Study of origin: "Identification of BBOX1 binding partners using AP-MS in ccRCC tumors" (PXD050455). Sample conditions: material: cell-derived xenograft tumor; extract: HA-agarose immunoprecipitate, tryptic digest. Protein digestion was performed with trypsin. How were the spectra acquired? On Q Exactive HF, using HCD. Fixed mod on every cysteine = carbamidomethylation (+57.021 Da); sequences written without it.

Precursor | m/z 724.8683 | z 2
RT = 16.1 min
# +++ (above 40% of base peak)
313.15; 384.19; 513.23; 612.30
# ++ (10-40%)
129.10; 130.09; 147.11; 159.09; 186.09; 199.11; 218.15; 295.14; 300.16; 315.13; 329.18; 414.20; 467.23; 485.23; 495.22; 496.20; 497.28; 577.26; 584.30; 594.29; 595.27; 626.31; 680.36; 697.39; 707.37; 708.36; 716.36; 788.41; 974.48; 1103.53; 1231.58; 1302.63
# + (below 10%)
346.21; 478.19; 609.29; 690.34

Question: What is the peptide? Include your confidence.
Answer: INREQFWEQAK
Probability correct: 0.99

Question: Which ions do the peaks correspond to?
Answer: 129.10 (y(1)-H2O); 130.09 (y(1)-NH3); 147.11 (y(1)); 159.09 (imm W); 218.15 (y(2)); 329.18 (y(3)-NH3); 346.21 (y(3)); 716.36 (parent-NH3²⁺); 788.41 (b(6)); 974.48 (b(7)); 1103.53 (b(8)); 1231.58 (b(9)); 1302.63 (b(10))

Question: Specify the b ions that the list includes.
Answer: b6, b7, b8, b9 and b10.

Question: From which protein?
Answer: Drebrin (DBN1, Q16643), residues 175 to 185.

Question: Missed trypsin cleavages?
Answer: 1, located after R3.

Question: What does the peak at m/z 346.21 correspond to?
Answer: m/z 346.21, ion y(3), the last 3 residues (QAK), charge 1+.